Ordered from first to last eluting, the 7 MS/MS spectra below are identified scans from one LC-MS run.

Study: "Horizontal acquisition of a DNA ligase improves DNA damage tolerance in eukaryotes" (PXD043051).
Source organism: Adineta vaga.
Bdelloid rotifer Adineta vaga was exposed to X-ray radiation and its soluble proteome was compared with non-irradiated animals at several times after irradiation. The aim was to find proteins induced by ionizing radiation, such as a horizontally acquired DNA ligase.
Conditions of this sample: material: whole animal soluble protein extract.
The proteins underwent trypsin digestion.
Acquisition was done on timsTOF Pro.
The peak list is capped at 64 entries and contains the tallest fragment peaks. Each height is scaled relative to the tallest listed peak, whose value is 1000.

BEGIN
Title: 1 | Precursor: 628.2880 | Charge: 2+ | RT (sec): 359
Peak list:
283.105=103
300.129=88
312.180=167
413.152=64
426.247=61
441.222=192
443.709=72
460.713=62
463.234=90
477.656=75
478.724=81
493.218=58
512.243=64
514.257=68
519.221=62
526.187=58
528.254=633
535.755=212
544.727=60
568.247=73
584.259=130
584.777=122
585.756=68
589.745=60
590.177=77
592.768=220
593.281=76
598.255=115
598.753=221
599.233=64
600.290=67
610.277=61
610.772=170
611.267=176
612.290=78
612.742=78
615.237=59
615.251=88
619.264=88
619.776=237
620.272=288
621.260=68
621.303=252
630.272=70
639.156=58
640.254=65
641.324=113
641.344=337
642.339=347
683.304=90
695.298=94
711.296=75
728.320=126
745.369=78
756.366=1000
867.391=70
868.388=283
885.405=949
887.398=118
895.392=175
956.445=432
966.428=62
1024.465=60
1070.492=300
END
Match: ANNAEDLSEHR, almost certain
Modified residues: none | Chemical formula: C49H78N18O21 | Intensity explained: 59% | Precursor neutral mass: 1254.561 Da | Residues whose order the peaks leave open: H10-R11
Fragment ions: 312.180 [y2], 441.222 [y3], 528.254 [y4], 641.344 [y5], 756.366 [y6], 885.405 [y7], 956.445 [y8], 478.724 [y8^2], 1070.492 [y9], 535.755 [y9^2], 592.768 [y10^2], 300.129 [b3], 615.237 [b6], 728.320 [b7], 867.391 [y7-18], 868.388 [y7-17], 584.259 [y10-17^2], 283.105 [b3-17], 711.296 [b7-17], 619.776 [prec-17^2], 620.272 [prec-17^2 M+1]

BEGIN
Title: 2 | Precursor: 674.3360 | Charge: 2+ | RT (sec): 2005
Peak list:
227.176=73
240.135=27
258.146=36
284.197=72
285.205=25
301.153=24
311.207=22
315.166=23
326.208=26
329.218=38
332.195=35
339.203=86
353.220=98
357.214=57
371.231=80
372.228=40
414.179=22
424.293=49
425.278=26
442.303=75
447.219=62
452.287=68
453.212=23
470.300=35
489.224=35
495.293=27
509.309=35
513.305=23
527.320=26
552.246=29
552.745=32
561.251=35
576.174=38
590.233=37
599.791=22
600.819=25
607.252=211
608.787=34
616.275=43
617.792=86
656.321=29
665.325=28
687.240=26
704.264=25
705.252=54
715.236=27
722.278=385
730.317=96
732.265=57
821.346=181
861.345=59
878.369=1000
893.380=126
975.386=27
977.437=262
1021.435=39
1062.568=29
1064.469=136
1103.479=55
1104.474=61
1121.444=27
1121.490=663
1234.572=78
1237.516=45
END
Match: ILGSVGVDC(cam)DNAK, almost certain
Modified residues: carbamidomethylation on C9 | Chemical formula: C55H94N16O21S | Intensity explained: 80% | Precursor neutral mass: 1346.657 Da | Residues whose order the peaks leave open: N11-K13
Fragment ions: 332.195 [y3], 447.219 [y4], 607.252 [y5], 722.278 [y6], 821.346 [y7], 878.369 [y8], 977.437 [y9], 489.224 [y9^2], 1064.469 [y10], 1121.490 [y11], 561.251 [y11^2], 1234.572 [y12], 617.792 [y12^2], 227.176 [b2], 284.197 [b3], 371.231 [b4], 470.300 [b5], 527.320 [b6], 315.166 [y3-17], 704.264 [y6-18], 705.252 [y6-17], 861.345 [y8-17], 1103.479 [y11-18], 1104.474 [y11-17], 552.246 [y11-18^2], 608.787 [y12-18^2], 353.220 [b4-18], 452.287 [b5-18], 509.309 [b6-18], 442.303 [a5], 665.325 [prec-18^2], 240.135 [int. LGS-18], 258.146 [int. LGS], 301.153 [int. GSVG], 357.214 [int. LGSV], 552.745 [y11-18^2 M+1]

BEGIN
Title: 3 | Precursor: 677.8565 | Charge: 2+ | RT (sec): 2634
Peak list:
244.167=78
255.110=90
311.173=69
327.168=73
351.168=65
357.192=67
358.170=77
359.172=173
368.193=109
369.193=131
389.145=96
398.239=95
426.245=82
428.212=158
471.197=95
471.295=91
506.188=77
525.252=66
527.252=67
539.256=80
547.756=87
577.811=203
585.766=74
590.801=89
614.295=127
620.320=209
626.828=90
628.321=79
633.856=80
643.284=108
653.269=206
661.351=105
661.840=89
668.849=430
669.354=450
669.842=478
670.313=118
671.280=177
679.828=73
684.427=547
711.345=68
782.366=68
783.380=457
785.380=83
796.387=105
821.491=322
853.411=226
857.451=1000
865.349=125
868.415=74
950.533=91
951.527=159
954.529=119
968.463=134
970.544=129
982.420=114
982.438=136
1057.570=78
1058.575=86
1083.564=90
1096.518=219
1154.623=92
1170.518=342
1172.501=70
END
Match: EAGFEHPDVLIK, highly likely
Modified residues: none | Chemical formula: C62H95N15O19 | Intensity explained: 30% | Precursor neutral mass: 1353.698 Da | Residues whose order the peaks leave open: E1-A2, G3-F4, P7-V9, L10-K12
Fragment ions: 684.427 [y6], 821.491 [y7], 950.533 [y8], 1154.623 [y10], 577.811 [y10^2], 671.280 [b6], 982.420 [b9], 653.269 [b6-18], 865.349 [b8-18], 539.256 [b10-18^2], 643.284 [a6], 668.849 [prec-18^2], 471.197 [int. GFEH], 669.354 [prec-18^2 M+1]

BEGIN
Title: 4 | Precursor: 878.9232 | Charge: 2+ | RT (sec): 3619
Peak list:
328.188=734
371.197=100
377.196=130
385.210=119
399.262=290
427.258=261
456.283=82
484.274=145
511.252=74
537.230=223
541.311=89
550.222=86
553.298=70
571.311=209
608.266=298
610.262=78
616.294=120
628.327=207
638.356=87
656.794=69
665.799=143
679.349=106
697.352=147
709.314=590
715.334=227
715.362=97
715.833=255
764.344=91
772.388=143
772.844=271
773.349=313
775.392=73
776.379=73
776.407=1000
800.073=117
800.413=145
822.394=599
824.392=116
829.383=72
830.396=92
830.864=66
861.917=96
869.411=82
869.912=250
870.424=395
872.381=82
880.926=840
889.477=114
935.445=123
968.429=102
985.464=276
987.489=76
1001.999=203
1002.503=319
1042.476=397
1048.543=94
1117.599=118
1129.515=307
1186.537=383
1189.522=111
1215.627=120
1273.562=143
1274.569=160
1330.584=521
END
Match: VLDVGSGSGYLTAC(cam)MAR, almost certain
Modified residues: carbamidomethylation on C14 | Chemical formula: C73H121N21O25S2 | Intensity explained: 66% | Precursor neutral mass: 1755.832 Da | Residues whose order the peaks leave open: M15-R17
Fragment ions: 377.196 [y3], 537.230 [y4], 608.266 [y5], 709.314 [y6], 822.394 [y7], 985.464 [y8], 1042.476 [y9], 1129.515 [y10], 1186.537 [y11], 1273.562 [y12], 1330.584 [y13], 665.799 [y13^2], 715.334 [y14^2], 772.844 [y15^2], 829.383 [y16^2], 328.188 [b3], 427.258 [b4], 484.274 [b5], 571.311 [b6], 628.327 [b7], 715.362 [b8], 772.388 [b9], 935.445 [b10], 1048.543 [b11], 968.429 [y8-17], 656.794 [y13-18^2], 764.344 [y15-17^2], 553.298 [b6-18], 697.352 [b8-18], 399.262 [a4], 456.283 [a5], 869.912 [prec-18^2], 870.424 [prec-17^2], 385.210 [int. LDVG], 715.833 [y14^2 M+1], 773.349 [y15^2 M+1], 1274.569 [y12 M+1]

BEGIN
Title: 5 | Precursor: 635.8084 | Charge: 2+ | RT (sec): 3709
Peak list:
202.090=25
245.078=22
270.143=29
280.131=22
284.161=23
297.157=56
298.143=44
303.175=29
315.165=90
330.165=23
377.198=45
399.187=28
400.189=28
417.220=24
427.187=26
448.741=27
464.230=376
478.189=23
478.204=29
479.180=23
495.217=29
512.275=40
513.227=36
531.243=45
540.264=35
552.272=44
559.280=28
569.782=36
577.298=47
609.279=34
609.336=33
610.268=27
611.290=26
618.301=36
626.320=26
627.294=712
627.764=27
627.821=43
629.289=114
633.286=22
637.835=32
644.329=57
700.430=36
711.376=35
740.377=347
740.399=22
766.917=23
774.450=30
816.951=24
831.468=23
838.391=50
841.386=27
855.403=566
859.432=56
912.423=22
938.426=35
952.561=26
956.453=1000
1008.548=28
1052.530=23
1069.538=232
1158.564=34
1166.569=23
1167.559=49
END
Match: NSLTDLYSAMR, almost certain
Modified residues: none | Chemical formula: C53H87N15O19S | Intensity explained: 72% | Precursor neutral mass: 1269.602 Da | Residues whose order the peaks leave open: N1-S2, A9-R11
Fragment ions: 377.198 [y3], 464.230 [y4], 627.294 [y5], 740.377 [y6], 855.403 [y7], 956.453 [y8], 1069.538 [y9], 315.165 [b3], 531.243 [b5], 644.329 [b6], 609.279 [y5-18], 610.268 [y5-17], 569.782 [y10-18^2], 297.157 [b3-18], 298.143 [b3-17], 399.187 [b4-17], 513.227 [b5-18], 626.320 [b6-18], 330.165 [int. LTD]

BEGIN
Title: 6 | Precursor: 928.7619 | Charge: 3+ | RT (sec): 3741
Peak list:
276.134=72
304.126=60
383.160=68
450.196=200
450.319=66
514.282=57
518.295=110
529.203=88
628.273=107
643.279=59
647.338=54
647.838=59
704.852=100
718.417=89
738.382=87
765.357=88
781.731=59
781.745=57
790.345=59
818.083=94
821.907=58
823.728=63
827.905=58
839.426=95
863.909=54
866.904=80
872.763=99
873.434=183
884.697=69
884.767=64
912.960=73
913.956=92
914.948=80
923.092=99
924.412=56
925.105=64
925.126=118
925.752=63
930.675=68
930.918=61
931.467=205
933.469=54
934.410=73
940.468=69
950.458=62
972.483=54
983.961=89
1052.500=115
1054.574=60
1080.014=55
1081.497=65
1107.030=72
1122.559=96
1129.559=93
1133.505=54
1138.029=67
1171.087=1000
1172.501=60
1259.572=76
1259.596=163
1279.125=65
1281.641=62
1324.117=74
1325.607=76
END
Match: HEDFVTTMTANEDKIQGVC(cam)SFAQR, highly likely
Modified residues: carbamidomethylation on C19 | Chemical formula: C117H182N34O41S2 | Intensity explained: 17% | Precursor neutral mass: 2783.264 Da | Residues whose order the peaks leave open: D3-F4, T6-A10, N11-E12, K14-I15, G17-R24
Fragment ions: 1052.500 [y9], 647.338 [y11^2], 704.852 [y12^2], 1259.596 [y22^2], 1324.117 [y23^2], 529.203 [b4], 628.273 [b5], 1133.505 [b10], 866.904 [b15^2], 930.918 [b16^2], 923.092 [prec-17^3], 647.838 [y11^2 M+1]

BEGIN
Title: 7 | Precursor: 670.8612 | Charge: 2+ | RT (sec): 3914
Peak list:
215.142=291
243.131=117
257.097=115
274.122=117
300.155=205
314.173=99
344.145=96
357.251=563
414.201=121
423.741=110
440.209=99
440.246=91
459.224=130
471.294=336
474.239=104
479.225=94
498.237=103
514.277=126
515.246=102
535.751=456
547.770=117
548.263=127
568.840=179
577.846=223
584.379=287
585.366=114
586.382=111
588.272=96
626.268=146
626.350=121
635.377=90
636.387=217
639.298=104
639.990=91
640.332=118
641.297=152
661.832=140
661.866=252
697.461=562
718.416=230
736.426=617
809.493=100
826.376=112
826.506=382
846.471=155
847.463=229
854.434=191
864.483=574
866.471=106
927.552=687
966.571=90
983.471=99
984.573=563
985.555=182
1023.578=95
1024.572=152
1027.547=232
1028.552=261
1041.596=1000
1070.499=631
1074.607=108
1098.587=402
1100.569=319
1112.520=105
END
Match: ELAYQTFEVLK, almost certain
Modified residues: none | Chemical formula: C63H97N13O19 | Intensity explained: 26% | Precursor neutral mass: 1339.708 Da | Residues whose order the peaks leave open: E1-L2, F7-K11
Fragment ions: 635.377 [y5], 736.426 [y6], 864.483 [y7], 1027.547 [y8], 514.277 [y8^2], 1098.587 [y9], 243.131 [b2], 314.173 [b3], 718.416 [y6-18], 846.471 [y7-18], 847.463 [y7-17], 423.741 [y7-18^2], 459.224 [b4-18], 588.272 [b5-17], 215.142 [a2], 1028.552 [y8 M+1]